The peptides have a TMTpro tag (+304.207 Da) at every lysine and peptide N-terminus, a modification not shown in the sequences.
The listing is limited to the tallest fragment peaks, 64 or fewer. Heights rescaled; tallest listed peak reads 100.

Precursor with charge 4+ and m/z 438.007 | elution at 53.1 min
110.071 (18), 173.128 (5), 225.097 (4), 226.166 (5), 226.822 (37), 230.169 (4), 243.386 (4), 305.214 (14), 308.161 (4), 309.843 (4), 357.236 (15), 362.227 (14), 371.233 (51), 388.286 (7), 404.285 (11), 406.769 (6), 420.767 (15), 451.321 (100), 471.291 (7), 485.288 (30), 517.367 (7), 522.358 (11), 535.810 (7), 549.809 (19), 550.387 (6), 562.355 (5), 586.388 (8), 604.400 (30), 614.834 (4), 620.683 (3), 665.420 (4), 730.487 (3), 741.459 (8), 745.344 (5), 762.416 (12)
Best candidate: VISHVEEEAK
Certainty: very strong, 99%
Elemental formula: C65[13C]14H131N15[15N]4O24
Monoisotopic mass: 1747.9965 Da
Explained intensity: 71%
Neutral mass: 1747.999 Da
What each peak is:
  110.071 imm. H
  225.097 int SH
  226.166 y1++
  305.214 intact tag
  362.227 b4-H2O++
  371.233 b4++
  404.285 b1
  420.767 b5++
  451.321 y1
  485.288 b6++
  517.367 b2
  522.358 y2
  549.809 b7++
  586.388 b3-H2O
  604.400 b3
  741.459 b4

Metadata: Enzyme: trypsin. The peptides were measured on Orbitrap Fusion Lumos.